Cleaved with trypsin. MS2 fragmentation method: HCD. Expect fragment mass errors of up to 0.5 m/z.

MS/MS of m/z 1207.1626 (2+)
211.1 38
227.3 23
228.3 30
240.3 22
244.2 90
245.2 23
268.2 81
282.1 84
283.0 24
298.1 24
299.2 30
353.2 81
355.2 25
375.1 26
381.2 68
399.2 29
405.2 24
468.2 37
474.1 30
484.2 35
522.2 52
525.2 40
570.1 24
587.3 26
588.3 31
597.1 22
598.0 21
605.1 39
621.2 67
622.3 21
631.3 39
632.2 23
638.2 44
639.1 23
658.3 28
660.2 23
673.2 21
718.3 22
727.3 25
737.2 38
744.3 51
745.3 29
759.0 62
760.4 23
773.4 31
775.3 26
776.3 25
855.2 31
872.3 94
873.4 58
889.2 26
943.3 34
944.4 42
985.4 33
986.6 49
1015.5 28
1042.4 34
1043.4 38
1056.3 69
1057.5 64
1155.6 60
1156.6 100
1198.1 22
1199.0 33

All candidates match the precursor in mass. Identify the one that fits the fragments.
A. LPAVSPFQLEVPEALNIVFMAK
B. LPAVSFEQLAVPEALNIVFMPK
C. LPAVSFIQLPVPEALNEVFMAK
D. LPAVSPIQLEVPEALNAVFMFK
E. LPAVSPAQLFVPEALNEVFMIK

(B)
Matches (b and y ions) = 4 for A, 13 for B, 4 for C, 4 for D and 5 for E.

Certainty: confident, 99%
Fragment annotation: y2 at 244.2; y3 at 375.1; y4 at 522.2; y5 at 621.2; b2 at 211.1; b3 at 282.1; b4 at 381.2; b5 at 468.2; b7 at 744.3; b8 at 872.3; b9 at 985.4; b11 at 1155.6; y9-NH3 at 1015.5; b6-H2O at 597.1; b7-NH3 at 727.3; a6 at 587.3; precursor-H2O^2 at 1198.1; y5 isotope at 622.3; b7 isotope at 745.3; b8 isotope at 873.4